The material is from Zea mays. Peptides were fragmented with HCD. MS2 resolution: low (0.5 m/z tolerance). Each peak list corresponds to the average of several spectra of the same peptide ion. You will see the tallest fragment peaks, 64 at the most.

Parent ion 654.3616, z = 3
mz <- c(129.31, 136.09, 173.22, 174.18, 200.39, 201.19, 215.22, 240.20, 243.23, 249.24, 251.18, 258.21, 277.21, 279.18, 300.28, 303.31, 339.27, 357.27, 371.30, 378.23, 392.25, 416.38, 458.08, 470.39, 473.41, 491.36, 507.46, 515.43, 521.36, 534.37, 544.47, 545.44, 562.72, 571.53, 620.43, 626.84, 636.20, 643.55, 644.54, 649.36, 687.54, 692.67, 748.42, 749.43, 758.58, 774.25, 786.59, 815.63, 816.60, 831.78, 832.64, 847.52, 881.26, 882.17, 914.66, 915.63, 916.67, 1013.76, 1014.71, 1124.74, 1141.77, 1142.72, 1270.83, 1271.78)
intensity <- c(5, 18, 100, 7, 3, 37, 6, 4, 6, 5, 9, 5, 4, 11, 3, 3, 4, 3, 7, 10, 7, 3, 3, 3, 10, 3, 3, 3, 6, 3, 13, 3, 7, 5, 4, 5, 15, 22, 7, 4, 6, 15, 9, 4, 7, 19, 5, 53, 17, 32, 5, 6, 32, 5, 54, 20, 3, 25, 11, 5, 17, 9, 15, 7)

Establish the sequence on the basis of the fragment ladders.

Neutral precursor mass: 1960.063 Da, from m/z 654.3616 at charge 3+.

y series (read from the C-terminus; start 19.018, water plus a proton):
y2 303.31: +284.29 = a gap, perhaps F + H, or H + M(+15.99), or K/Q + R
y3 416.38: +113.07 = L/I
y4 473.41: +57.03 = G
y5 544.47: +71.06 = A
y6 643.55: +99.08 = V
y7 758.58: +115.03 = D
y8 815.63: +57.05 = G
y9 914.66: +99.03 = V
y10 1013.76: +99.10 = V
y11 1141.77: +128.01 = K/Q
y12 1270.83: +129.06 = E
Interval from the last y ion to the full peptide (MH+): 690.24 = a gap, left open

b ions in order from the N-terminus, measured from a proton (1.007):
b2 201.19: +200.18 = a gap, perhaps A + E, or C + P, or L/I + S, or T + V
b3 300.28: +99.09 = V

The complement of y 1270.83 lies 390.97 from b 300.28: a gap, left open

Sequence with mass gaps: {200.18}V{390.97}E(K/Q)VVGDVAGL{284.29}. I and L are not distinguished.

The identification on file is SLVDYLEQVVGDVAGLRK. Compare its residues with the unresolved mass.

200.18 = SL (calculated 200.116)
390.97 = DYL (calculated 391.174)
284.29 = RK (calculated 284.196)
Calculated mass 1960.063 Da; observed 1960.063 Da.

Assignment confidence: 99%
Fragment ions: imm. Y (136.09), a_2 (173.22), b_2 (201.19), b_3 (300.28), y_2 (303.31), y_3 (416.38), y_9²⁺ (458.08), y_4 (473.41), y_10²⁺ (507.46), b_9-H2O²⁺ (515.43), y_5 (544.47), y_5 iso1 (545.44), y_11²⁺ (571.53), y_12²⁺ (636.20), y_6 (643.55), y_6 iso1 (644.54), y_13²⁺ (692.67), y_7 (758.58), y_14²⁺ (774.25), y_8 (815.63), y_8 iso1 (816.60), y_15²⁺ (831.78), y_16²⁺ (881.26), y_9 (914.66), y_9 iso1 (915.63), y_10 (1013.76), y_10 iso1 (1014.71), y_11-NH3 (1124.74), y_11 (1141.77), y_11 iso1 (1142.72), y_12 (1270.83), y_12 iso1 (1271.78)